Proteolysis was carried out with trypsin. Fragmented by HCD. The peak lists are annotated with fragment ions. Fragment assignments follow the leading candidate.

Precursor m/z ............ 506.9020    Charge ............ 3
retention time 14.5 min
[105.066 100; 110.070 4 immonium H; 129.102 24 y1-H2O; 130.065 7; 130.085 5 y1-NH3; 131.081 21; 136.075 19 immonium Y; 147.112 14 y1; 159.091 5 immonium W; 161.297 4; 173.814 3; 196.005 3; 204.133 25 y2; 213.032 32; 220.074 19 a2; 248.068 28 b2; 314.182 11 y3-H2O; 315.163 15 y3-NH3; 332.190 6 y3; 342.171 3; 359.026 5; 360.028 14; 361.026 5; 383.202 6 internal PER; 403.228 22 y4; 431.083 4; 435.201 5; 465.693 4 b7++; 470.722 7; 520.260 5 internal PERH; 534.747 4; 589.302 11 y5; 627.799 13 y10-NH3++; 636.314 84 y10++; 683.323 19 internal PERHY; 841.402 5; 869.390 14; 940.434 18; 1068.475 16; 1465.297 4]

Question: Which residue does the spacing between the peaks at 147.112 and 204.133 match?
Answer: The spacing comes out at 57.021. That corresponds to glycine (G), residue mass 57.021.

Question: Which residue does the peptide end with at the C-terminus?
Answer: K, that is, lysine.

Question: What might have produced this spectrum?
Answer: SC(cam)PERHYWAQGK, 99%

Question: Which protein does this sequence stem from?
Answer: CD27 antigen (CD27, P26842), residues 26 to 37.

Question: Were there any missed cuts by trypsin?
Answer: Count: 1. Location: after R5.